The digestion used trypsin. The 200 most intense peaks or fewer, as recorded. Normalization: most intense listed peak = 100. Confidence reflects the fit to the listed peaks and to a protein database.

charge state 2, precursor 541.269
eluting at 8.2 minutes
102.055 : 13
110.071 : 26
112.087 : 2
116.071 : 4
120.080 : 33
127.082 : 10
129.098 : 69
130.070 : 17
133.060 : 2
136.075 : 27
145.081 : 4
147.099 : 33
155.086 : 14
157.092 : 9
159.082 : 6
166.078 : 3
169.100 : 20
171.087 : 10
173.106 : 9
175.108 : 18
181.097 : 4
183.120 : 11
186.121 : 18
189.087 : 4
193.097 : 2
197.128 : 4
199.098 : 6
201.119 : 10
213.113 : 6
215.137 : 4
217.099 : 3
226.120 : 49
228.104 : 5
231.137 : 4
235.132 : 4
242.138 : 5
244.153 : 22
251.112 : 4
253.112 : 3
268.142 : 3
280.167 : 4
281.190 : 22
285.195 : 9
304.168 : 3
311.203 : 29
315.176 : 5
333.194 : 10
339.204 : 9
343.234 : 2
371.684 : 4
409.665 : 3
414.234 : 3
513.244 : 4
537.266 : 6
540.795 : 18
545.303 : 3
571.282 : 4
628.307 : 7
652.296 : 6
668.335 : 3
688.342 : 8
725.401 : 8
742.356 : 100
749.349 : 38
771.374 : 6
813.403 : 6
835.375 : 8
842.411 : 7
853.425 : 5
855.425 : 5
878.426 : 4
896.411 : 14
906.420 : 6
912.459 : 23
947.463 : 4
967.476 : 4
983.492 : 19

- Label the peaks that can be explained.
  537.266 [y_4]; 652.296 [y_5 +D]; 749.349 [y_6 +P]; 896.411 [y_7 +F]; 186.121 [b_2 +GK]; 333.194 [b_3 +F]; 169.100 [b_2-NH3]; 315.176 [b_3-H2O]; 102.055 [imm E]; 120.080 [imm F]

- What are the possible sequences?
  1. GKFPDENFK | 95%

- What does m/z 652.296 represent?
  The peak at m/z 652.296 is the ion y_5, which here means the last 5 residues (DENFK), charge 1+.

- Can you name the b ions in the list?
  b2 and b3.